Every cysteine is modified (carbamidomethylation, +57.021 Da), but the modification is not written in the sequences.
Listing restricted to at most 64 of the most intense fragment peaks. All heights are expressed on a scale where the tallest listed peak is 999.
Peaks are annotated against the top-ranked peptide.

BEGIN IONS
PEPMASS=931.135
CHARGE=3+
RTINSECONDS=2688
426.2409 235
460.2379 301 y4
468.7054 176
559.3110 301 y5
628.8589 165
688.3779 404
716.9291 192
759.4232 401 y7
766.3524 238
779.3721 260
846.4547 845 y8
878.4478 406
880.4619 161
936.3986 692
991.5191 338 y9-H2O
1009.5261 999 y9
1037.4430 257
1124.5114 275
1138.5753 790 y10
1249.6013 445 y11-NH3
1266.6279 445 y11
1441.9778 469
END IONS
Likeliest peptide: FLLDTVQTM[Oxidation]YPSLQEYSSIVTDPK
ID confidence: 90%
Alternatives: -
Modified residues: oxidation on M9; Monoisotopic mass: 2790.3674 Da; Matched intensity: 55%; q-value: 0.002

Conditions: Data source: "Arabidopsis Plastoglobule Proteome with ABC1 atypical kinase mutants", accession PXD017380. Source organism: Arabidopsis thaliana. Sample details: strain: Col-0; time: 2.5 weeks growth; medium: soil, 16 hour photoperiod. Proteolysis: trypsin. Instrument = Q Exactive.